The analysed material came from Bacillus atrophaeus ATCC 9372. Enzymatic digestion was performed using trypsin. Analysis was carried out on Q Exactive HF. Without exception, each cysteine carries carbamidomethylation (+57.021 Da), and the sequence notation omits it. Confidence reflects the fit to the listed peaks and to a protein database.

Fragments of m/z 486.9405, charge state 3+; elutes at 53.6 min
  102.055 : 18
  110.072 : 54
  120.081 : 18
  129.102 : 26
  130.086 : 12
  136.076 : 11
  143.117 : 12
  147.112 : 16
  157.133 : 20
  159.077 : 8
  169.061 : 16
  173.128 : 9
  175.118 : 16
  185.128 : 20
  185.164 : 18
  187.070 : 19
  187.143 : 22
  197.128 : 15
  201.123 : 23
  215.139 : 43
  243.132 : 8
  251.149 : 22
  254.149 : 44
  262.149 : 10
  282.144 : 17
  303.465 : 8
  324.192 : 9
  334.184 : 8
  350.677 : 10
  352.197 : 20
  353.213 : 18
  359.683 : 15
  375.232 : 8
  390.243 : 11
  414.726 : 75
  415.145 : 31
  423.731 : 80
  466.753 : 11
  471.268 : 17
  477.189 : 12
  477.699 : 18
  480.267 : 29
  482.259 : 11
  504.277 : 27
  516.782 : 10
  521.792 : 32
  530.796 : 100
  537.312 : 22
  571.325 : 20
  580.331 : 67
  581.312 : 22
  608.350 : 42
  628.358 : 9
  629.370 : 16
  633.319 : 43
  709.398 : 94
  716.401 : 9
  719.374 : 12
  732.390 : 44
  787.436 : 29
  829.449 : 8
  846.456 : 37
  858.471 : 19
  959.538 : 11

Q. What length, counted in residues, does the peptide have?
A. It contains 13 residues.

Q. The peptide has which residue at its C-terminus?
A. Lysine (K).

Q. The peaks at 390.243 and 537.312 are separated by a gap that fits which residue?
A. The gap amounts to 147.069; the matching residue is phenylalanine (F) at residue mass 147.068.

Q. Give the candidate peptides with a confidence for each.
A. EGIVTLHTAFSRK, probability 99%

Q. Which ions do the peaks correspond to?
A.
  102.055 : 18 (a1)
  110.072 : 54 (Imm-H)
  120.081 : 18 (Imm-F)
  129.102 : 26 (y1-H2O)
  130.086 : 12 (y1-NH3)
  136.076 : 11 (?)
  143.117 : 12 (?)
  147.112 : 16 (y1)
  157.133 : 20 (?)
  159.077 : 8 (a2)
  169.061 : 16 (b2-H2O)
  173.128 : 9 (internal VT-CO)
  175.118 : 16 (?)
  185.128 : 20 (?)
  185.164 : 18 (?)
  187.070 : 19 (b2)
  187.143 : 22 (internal TL-CO)
  197.128 : 15 (internal TL-H2O)
  201.123 : 23 (internal VT)
  215.139 : 43 (internal TL)
  243.132 : 8 (?)
  251.149 : 22 (internal LH)
  254.149 : 44 (?)
  262.149 : 10 (?)
  282.144 : 17 (b3-H2O)
  303.465 : 8 (?)
  324.192 : 9 (?)
  334.184 : 8 (internal TLH-H2O)
  350.677 : 10 (?)
  352.197 : 20 (internal TLH)
  353.213 : 18 (?)
  359.683 : 15 (?)
  375.232 : 8 (?)
  390.243 : 11 (y3)
  414.726 : 75 (y7-H2O++)
  415.145 : 31 (?)
  423.731 : 80 (y7++)
  466.753 : 11 (?)
  471.268 : 17 (y8-H2O++)
  477.189 : 12 (?)
  477.699 : 18 (?)
  480.267 : 29 (y8++)
  482.259 : 11 (b5-H2O)
  504.277 : 27 (?)
  516.782 : 10 (?)
  521.792 : 32 (y9-H2O++)
  530.796 : 100 (y9++)
  537.312 : 22 (y4)
  571.325 : 20 (y10-H2O++)
  580.331 : 67 (y10++)
  581.312 : 22 (?)
  608.350 : 42 (y5)
  628.358 : 9 (y11-NH3++)
  629.370 : 16 (?)
  633.319 : 43 (?)
  709.398 : 94 (y6)
  716.401 : 9 (?)
  719.374 : 12 (?)
  732.390 : 44 (b7-H2O)
  787.436 : 29 (?)
  829.449 : 8 (?)
  846.456 : 37 (y7)
  858.471 : 19 (?)
  959.538 : 11 (y8)

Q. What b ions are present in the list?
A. b2.

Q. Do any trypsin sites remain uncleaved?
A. Missed after R12; count 1.

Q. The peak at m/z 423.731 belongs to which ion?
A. The ion at m/z 423.731 is y7++, corresponding to the last 7 residues (HTAFSRK), charge 2+.